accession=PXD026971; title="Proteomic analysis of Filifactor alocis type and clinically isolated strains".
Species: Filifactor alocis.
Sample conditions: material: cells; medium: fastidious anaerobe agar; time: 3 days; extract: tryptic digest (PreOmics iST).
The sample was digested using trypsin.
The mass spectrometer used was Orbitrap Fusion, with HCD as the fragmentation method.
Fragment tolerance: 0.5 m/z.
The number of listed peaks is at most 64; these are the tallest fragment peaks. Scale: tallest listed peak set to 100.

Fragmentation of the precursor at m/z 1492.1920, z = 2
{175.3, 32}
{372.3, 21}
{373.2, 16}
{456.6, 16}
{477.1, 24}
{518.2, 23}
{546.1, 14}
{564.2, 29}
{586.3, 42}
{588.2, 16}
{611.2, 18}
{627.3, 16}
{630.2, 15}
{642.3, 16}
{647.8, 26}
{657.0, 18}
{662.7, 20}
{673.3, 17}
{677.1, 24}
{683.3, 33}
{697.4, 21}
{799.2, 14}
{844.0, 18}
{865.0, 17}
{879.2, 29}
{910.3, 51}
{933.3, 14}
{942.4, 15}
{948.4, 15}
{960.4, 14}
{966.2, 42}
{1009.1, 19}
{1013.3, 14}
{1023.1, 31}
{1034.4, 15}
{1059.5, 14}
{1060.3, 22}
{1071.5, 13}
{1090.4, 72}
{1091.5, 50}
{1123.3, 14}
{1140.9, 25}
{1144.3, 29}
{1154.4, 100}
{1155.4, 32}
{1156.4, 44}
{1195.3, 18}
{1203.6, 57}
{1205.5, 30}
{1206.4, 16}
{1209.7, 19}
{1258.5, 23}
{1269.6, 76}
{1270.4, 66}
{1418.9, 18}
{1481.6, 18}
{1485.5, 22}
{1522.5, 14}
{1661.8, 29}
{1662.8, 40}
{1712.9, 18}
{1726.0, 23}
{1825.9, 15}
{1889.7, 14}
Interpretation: TTLSDM[Oxidation]VDSEYPFVIDPM[Oxidation]PNLYFTR
Estimated confidence: highly likely
Competing matches: -
Calculated monoisotopic mass: 2982.3667 Da
Error: +0.9 ppm
Share of listed intensity explained: 34%
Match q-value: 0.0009
Species: Filifactor alocis
Precursor neutral mass: 2982.369 Da
Order not fixed by the main ion series: T1-D5, M6-D8, E10-Y11, P12-F13, V14-I15, P17-M18, P19-L21, Y22-T24
Peak annotations: 1154.4 = y_9, 1269.6 = y_10, 1270.4 = y_10 isotope, 910.3 = y_7, 586.3 = y_4, 966.2 = b_9, 1155.4 = y_9 isotope, 175.3 = y_1, 879.2 = b_8, 518.2 = b_5, 1726.0 = y_14, 1258.5 = b_11, 1481.6 = y_12, 948.4 = b_9-H2O